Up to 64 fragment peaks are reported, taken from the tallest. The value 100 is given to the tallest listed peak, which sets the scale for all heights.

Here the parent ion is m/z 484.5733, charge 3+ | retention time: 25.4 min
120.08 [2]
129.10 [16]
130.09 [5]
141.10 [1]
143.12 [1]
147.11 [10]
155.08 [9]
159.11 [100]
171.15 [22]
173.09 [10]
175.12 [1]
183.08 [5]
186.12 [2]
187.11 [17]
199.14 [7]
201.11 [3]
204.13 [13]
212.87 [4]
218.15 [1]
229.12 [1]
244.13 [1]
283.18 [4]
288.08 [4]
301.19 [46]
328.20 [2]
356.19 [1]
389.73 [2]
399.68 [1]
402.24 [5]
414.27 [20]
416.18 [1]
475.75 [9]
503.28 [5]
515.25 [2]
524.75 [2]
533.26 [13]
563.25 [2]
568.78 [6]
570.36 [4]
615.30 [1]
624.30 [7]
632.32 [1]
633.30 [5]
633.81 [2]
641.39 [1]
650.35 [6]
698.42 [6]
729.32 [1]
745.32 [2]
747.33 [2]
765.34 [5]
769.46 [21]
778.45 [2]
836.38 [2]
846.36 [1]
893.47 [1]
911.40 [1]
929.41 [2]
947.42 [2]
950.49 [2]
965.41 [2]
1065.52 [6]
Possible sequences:
  SVEAN[Deamidated]GDKFTTPGK (near certain)
Chemical formula: C62H98N16O24 | Precursor error: +2.8 ppm | Bond coverage: 12 of 13 | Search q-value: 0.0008 | Order taken from the database: S1-V2
Peak labels: 120.08 -> F immonium, 129.10 -> y1-H2O, 130.09 -> y1-NH3, 147.11 -> y1, 155.08 -> internal PG, 159.11 -> a2, 186.12 -> y2-H2O, 187.11 -> b2, 204.13 -> y2, 229.12 -> internal VE, 244.13 -> internal DK, 283.18 -> y3-H2O, 288.08 -> internal N[Deamidated]GD, 301.19 -> y3, 389.73 -> y7²⁺, 402.24 -> y4, 416.18 -> internal N[Deamidated]GDK, 475.75 -> y9²⁺, 503.28 -> y5, 524.75 -> y10-NH3²⁺, 533.26 -> y10²⁺, 568.78 -> y11²⁺, 624.30 -> y12-H2O²⁺, 633.30 -> y12²⁺, 650.35 -> y6, 778.45 -> y7, 893.47 -> y8, 950.49 -> y9, 1065.52 -> y10

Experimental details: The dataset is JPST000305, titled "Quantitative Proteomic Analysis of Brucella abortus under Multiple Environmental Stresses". Material from Brucella abortus was analysed. Conditions of this sample: strain: 104-M; material: cells. Peptides were generated by digestion with trypsin. What were the spectra measured on? Q Exactive.